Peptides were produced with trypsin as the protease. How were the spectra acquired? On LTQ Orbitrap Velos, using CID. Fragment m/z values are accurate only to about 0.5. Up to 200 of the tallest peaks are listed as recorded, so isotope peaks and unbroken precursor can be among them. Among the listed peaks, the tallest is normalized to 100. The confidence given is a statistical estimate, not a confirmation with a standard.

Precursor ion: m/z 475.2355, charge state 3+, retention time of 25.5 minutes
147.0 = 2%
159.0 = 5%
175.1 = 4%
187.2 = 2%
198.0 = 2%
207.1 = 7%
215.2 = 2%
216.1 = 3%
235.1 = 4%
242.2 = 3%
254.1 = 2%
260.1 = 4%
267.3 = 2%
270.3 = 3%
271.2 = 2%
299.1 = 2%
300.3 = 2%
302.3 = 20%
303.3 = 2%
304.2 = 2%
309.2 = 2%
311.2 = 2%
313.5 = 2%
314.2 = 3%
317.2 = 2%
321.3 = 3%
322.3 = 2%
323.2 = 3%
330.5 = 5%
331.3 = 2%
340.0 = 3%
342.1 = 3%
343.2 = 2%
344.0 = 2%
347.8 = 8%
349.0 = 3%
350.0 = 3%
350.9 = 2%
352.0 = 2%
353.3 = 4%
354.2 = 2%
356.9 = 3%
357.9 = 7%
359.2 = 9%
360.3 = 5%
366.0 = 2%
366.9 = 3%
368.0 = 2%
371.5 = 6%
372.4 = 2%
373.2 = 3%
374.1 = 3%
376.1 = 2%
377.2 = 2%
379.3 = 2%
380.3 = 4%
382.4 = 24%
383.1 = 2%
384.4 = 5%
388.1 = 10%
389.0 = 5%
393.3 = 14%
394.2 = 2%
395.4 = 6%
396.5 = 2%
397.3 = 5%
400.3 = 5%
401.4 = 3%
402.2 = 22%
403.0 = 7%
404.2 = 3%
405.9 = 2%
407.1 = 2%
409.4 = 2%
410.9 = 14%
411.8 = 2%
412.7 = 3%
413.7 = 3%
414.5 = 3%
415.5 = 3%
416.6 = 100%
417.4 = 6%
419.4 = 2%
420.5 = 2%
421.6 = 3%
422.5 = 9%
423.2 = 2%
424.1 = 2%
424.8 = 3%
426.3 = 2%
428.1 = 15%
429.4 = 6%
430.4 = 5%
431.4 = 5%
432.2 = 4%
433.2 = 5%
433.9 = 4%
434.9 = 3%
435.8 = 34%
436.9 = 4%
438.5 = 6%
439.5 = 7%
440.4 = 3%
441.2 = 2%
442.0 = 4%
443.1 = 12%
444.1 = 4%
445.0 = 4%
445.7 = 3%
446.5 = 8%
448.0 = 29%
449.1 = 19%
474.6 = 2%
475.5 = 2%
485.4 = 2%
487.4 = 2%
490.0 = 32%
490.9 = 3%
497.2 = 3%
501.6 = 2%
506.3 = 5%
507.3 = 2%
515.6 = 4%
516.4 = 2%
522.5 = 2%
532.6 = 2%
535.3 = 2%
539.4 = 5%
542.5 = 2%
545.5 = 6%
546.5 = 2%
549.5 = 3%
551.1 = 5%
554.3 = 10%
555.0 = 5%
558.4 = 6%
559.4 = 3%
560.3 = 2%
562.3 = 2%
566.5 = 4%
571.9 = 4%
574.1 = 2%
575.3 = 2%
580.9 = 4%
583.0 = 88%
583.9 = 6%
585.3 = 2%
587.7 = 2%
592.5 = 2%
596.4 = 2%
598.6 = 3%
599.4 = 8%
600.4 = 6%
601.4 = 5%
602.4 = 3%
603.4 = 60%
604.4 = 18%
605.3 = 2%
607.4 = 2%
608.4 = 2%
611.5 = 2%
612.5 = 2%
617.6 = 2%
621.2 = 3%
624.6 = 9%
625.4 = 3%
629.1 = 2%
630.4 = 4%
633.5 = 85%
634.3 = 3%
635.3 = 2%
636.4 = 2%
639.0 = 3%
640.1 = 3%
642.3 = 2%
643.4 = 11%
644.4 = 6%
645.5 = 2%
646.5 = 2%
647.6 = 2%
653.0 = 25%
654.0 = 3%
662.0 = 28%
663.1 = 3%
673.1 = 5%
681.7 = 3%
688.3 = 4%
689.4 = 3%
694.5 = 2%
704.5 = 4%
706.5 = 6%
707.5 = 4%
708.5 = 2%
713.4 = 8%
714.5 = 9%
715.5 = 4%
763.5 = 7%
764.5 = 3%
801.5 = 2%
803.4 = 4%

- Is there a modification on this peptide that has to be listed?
  Yes, as follows: carbamidomethylation on C8 and oxidation on M11.

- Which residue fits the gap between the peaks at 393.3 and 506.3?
  Taking the difference yields 113.0, in agreement with leucine or isoleucine (L/I), residue mass 113.1.

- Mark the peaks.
  - y3, 393.3
- y4, 506.3
- y5, 603.4
- y5 2+, 302.3
- y6 2+, 382.4
- y8 2+, 490.0
- y9 2+, 554.3
- y10 2+, 583.0
- y11 2+, 633.5
- y12 2+, 662.0
- b3, 260.1
- y12-H2O 2+, 653.0
- b5-H2O, 428.1
- b8-H2O 2+, 402.2
- y3 iso1, 394.2
- y4 iso1, 507.3
- y5 iso1, 604.4

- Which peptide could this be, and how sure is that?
    TGTGESKC[Carbamidomethyl]PLM[Oxidation]VK, firm, 99%

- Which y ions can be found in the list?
  y3, y4, y5, y6, y8, y9, y10, y11 and y12.